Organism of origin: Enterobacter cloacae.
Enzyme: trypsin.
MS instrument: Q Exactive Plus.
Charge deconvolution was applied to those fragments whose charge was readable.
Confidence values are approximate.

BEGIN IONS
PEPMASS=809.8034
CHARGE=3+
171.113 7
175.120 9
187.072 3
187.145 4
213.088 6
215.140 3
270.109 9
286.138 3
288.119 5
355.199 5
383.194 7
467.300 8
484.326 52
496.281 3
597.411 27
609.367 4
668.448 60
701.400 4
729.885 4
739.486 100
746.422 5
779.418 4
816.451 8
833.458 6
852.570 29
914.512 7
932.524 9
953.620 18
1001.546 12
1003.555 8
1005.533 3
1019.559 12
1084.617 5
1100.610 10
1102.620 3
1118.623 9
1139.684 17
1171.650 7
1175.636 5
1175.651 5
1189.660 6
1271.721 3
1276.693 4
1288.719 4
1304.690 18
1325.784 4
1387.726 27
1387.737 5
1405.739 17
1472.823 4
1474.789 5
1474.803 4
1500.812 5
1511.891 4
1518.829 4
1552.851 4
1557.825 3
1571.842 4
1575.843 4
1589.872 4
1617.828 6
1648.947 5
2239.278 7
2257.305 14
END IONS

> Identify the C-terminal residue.
R, arginine.

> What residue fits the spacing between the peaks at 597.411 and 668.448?
Difference 71.037, in line with alanine (A) (residue mass 71.037).

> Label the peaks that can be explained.
171.113 b2, 175.120 y1, 187.072 internal GE, 187.145 internal TL-CO, 213.088 internal PD, 215.140 internal TL, 270.109 internal PDG, 288.119 internal GET, 355.199 a4, 383.194 b4, 467.300 y4-NH3, 484.326 y4, 496.281 internal PDGIL, 597.411 y5, 609.367 internal PDGILL, 668.448 y6, 739.486 y7, 779.418 b16-H2O++, 852.570 y8, 953.620 y9, 1003.555 b10, 1084.617 b11-H2O, 1102.620 b11, 1139.684 y11, 1171.650 b12-H2O, 1189.660 b12, 1325.784 y13, 1474.789 b15, 1511.891 y15, 1557.825 b16-H2O, 1575.843 b16, 1648.947 y16, 2239.278 y22-H2O, 2257.305 y22

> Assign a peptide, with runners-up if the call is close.
1. VAPDGILLHSVSVGETLAAIPLVR (very high, 99%)

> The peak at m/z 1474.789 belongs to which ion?
At m/z 1474.789: b15, corresponding to the first 15 residues (VAPDGILLHSVSVGE), charge 1+.

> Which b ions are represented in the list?
b2, b4, b10, b11, b12, b15 and b16.

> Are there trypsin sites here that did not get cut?
Zero missed sites.